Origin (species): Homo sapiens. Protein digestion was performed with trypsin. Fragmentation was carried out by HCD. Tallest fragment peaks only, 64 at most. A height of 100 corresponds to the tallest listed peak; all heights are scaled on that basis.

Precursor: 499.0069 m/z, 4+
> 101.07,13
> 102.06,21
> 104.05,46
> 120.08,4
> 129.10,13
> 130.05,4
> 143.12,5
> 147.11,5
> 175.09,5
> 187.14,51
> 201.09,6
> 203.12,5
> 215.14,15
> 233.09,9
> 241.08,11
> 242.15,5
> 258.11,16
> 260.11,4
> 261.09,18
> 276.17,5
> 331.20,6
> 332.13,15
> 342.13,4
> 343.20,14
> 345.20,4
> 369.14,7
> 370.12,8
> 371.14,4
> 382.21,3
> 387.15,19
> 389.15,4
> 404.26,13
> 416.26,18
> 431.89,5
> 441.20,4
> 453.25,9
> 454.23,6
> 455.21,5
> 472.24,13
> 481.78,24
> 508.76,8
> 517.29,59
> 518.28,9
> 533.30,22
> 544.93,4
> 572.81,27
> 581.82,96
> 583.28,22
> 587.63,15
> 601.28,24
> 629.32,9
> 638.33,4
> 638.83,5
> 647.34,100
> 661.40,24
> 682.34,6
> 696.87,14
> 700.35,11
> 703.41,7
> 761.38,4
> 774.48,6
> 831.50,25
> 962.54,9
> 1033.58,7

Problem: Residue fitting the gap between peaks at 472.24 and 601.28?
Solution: The observed gap, 129.04, agrees with the residue mass of glutamate (E), 129.04.

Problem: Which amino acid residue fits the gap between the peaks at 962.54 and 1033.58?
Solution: The two peaks differ by 71.04; this matches alanine (A), residue mass 71.04.

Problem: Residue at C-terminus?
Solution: Lysine, K.

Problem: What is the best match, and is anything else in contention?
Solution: TLQEEVMEAMGIKETRK
Estimated probability: 0.99

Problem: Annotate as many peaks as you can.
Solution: 647.34: y(11)^2+, 581.82: y(10)^2+, 517.29: y(9)^2+, 187.14: a(2), 104.05: imm M, 572.81: y(10)-H2O^2+, 831.50: y(7), 661.40: y(5), 601.28: b(5), 481.78: y(8)^2+, 533.30: y(4), 102.06: imm E, 387.15: int. QEE, 261.09: int. ME, 416.26: y(7)^2+, 258.11: int. QE, 215.14: b(2), 332.13: int. MEA, 343.20: b(3), 696.87: y(12)^2+, 129.10: y(1)-H2O, 404.26: y(3), 472.24: b(4), 101.07: imm Q, 700.35: b(6), 233.09: int. ME-CO, 962.54: y(8), 369.14: int. QEE-H2O, 1033.58: y(9), 774.48: y(6), 201.09: int. EA, 331.20: y(5)^2+, 682.34: b(6)-H2O, 454.23: b(4)-H2O, 242.15: int. LQ, 638.83: y(11)-H2O^2+ M+1, 147.11: y(1), 455.21: b(4)-NH3, 431.89: y(11)^3+, 260.11: int. AMG, 761.38: y(13)^2+, 345.20: y(9)^3+, 389.15: int. EAMG, 638.33: y(11)-H2O^2+

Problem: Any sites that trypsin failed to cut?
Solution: n = 2; after K13 and R16.